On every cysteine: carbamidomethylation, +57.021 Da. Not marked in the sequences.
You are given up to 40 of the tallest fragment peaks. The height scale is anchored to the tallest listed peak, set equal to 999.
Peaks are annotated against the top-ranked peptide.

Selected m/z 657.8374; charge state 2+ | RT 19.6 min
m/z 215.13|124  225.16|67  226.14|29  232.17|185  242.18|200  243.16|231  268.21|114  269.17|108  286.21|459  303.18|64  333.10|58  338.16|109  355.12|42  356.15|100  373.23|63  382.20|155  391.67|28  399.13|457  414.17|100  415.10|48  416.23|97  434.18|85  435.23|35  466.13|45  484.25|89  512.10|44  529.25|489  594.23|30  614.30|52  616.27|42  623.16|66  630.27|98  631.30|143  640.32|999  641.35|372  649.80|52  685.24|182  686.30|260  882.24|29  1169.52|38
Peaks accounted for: 685.24 -> b7; 414.17 -> b4; 630.27 -> y6; 416.23 -> y4-H2O; 434.18 -> y4; 373.23 -> y7 2+; 333.10 -> y3; 435.23 -> y4 13C; 391.67 -> b8 2+
First choice: RAADGVDPVTGEK [probable, 90%]
Modified residues: none; Monoisotopic mass: 1313.6575 Da; Mass error: +2.1 ppm; Share of listed intensity explained: 12%; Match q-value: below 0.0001; Source protein: Toxin YqcG (yqcG, P45942); Protein's organism: Bacillus subtilis

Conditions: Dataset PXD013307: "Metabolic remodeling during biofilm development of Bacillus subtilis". Sample from Bacillus subtilis subsp. subtilis NCIB 3610 = ATCC 6051 = DSM 10. Experimental condition: strain: NCIB 3610; material: pellicle biofilm cells; time: 32 h. Cleavage enzyme: trypsin. Tandem mass spectra were obtained by HCD. Fragments were measured at unit resolution, so match them within 0.5 m/z.